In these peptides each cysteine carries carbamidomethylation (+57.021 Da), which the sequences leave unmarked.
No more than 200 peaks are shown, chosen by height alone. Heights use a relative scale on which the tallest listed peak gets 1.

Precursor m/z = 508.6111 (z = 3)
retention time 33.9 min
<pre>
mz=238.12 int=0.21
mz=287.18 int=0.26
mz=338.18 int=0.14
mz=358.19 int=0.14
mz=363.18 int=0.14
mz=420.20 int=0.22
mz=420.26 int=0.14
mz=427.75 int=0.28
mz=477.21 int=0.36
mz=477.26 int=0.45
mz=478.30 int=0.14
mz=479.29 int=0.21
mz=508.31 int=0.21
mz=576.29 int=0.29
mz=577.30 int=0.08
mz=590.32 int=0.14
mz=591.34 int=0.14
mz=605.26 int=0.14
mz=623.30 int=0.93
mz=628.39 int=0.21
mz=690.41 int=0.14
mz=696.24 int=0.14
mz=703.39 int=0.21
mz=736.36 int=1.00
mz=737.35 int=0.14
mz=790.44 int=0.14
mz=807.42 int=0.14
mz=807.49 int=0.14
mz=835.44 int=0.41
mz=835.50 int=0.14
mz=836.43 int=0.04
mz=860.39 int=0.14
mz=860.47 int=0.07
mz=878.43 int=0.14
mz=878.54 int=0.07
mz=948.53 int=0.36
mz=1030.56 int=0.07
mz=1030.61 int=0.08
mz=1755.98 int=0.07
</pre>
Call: HQIDEIVLVGGSTR
Chance of being right: 99%
PTMs: none | Theoretical neutral mass: 1522.8104 Da | Precursor mass error: +0.7 ppm | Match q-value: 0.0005 | From protein: Heat shock protein 70 family (COLO4_10752, A0A1R3K731) | Protein's organism: Corchorus olitorius
Explained peaks:
  420.20 y4+
  477.21 b4-NH3+
  477.26 y5+
  576.29 y6+
  577.30 y6+ iso1
  605.26 b5-H2O+
  623.30 b5+
  736.36 b6+
  835.44 b7+
  836.43 b7+ iso1
  948.53 b8+
  1030.56 b9-NH3+
  1030.61 y10+

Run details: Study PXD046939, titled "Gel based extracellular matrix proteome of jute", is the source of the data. Organism: Corchorus olitorius. Conditions of this sample: strain: O-4; material: seedling. The peptides result from digestion with trypsin. MS/MS acquired on TripleTOF 6600.